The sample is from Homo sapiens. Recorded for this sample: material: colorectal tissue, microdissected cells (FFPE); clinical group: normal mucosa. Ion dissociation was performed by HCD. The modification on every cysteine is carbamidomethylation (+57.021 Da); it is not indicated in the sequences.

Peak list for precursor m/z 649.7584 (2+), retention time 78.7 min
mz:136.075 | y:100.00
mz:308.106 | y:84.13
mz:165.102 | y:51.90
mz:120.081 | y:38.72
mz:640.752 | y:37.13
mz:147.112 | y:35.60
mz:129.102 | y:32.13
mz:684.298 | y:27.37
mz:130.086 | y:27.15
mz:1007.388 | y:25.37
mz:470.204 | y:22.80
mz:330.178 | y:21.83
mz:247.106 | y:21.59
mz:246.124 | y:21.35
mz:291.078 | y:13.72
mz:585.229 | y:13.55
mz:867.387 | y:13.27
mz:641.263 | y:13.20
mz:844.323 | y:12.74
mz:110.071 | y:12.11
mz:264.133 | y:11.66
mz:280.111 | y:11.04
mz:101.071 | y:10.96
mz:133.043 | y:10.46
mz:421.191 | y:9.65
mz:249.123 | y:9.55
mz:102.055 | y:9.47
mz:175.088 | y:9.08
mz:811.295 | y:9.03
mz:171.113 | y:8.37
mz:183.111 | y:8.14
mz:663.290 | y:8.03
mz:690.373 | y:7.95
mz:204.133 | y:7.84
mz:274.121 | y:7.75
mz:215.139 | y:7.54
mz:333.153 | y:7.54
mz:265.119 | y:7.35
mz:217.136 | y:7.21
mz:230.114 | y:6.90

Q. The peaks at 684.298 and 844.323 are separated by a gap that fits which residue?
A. A difference of 160.025 is observed; it matches cysteine (C) with carbamidomethylation, residue mass 160.031.

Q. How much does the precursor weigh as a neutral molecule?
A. 1297.502 Da, which is the difference m/z − 1.00728 multiplied by 2.

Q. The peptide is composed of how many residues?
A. It contains 9 residues.

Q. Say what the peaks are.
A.
m/z 101.071: a1
m/z 129.102: y1-H2O
m/z 130.086: y1-NH3
m/z 133.043: Imm-C(cam)
m/z 136.075: Imm-Y
m/z 147.112: y1
m/z 264.133: a2
m/z 470.204: y3
m/z 585.229: y4
m/z 640.752: p-H2O(2+)
m/z 684.298: y5
m/z 811.295: b6-H2O
m/z 844.323: y6
m/z 1007.388: y7

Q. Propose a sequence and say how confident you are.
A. QYYCVDCYK [90%]

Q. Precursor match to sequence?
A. The expected m/z is 649.7626, making the error -6.5 ppm.

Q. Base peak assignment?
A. The peak at m/z 136.075 is the ion Imm-Y, which here means the immonium ion of tyrosine.

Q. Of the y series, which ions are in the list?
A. y1, y3, y4, y5, y6 and y7.